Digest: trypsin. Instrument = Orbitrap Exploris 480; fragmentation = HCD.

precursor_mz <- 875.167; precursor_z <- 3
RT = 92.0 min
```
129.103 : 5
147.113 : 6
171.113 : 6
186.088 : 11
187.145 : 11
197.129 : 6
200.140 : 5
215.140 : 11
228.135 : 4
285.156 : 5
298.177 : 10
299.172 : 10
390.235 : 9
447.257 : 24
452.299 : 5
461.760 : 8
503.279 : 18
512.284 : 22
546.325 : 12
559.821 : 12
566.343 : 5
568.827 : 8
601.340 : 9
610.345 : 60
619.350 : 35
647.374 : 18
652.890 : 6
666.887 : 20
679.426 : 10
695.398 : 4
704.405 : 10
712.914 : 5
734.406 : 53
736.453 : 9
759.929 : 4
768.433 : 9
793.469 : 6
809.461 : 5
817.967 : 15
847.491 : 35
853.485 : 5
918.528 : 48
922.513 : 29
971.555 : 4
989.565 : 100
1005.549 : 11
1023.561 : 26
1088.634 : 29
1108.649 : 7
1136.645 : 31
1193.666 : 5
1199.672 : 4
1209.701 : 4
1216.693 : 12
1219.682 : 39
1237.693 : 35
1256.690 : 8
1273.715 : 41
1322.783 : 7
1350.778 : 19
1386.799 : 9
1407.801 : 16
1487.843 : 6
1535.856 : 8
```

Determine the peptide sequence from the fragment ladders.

The precursor at m/z 875.167, charge 3+, has a neutral mass of 2622.479 Da.

y ladder from the C-terminus, baseline water + proton = 19.018:
y1 147.113: +128.095 = K
y? 390.235: +243.122 = tentatively D + K, or R + S, order unknown
y? 447.257: +57.022 = G
y? 546.325: +99.068 = V
y? 647.374: +101.049 = T
y? 734.406: +87.032 = S
y? 847.491: +113.085 = L/I
y? 918.528: +71.037 = A
y? 989.565: +71.037 = A
y? 1088.634: +99.069 = V
y? 1216.693: +128.059 = Q
y? 1273.715: +57.022 = G
y? 1386.799: +113.084 = L/I
y? 1487.843: +101.044 = T
Interval from the last y ion to the full peptide (MH+): 1135.64 = an unread stretch

b fragments, read from the N-terminus, starting with one proton (1.007):
b? 452.299: +451.292 = an unread stretch
b? 566.343: +114.044 = N
b? 679.426: +113.083 = L/I
b? 736.453: +57.027 = G
b? 793.469: +57.016 = G
b? 922.513: +129.044 = E
b? 1023.561: +101.048 = T
b? 1136.645: +113.084 = L/I
b? 1237.693: +101.048 = T
b? 1350.778: +113.085 = L/I
b? 1407.801: +57.023 = G
b? 1535.856: +128.055 = Q

Combined: <451.292>NLGGETLTLGQVAALSTVG<243.122>K. These steps give only the mass of each gap. Mass does not tell L from I, so L stands for either.

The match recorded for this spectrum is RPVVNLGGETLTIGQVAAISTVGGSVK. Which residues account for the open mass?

RPVV accounts for the 451.292 gap (calc. 451.291).
GSV accounts for the 243.122 gap (calc. 243.122).
Its calculated mass is 2622.470 Da, and the precursor gives 2622.479.

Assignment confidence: 0.99
Marked peaks:
989.565  y11+
610.345  b12-H2O++
734.406  y8+
918.528  y10+
1273.715  y14+
1219.682  b12-H2O+
847.491  y9+
619.350  b12++
1237.693  b12+
1136.645  b11+
1088.634  y12+
922.513  b9+
1023.561  b10+
447.257  y5+
512.284  b10++
666.887  b13-H2O++
1350.778  b13+
503.279  b10-H2O++
647.374  y7+
1407.801  b14+
817.967  b16++
559.821  b11-H2O++
546.325  y6+
1216.693  y13+
186.088  internal GQ
1005.549  b10-H2O+
187.145  internal TL-CO
215.140  internal TL
704.405  b14++
679.426  b6+
299.172  internal IGQ
1386.799  y15+
768.433  b15++
736.453  b7+
390.235  y4+
1535.856  b15+
461.760  b9++
568.827  b11++
1256.690  y14-NH3+
1322.783  a13+
1108.649  a11+
197.129  internal PV
171.113  internal LG
147.113  y1+
1487.843  y16+
793.469  b8+
285.156  internal NLG
129.103  y1-H2O+
566.343  b5+
200.140  internal NL-CO
809.461  b16-NH3++
452.299  b4+
853.485  b17++
971.555  y11-H2O+
695.398  b14-H2O++
1209.701  a12+
1199.672  y13-NH3+
228.135  internal NL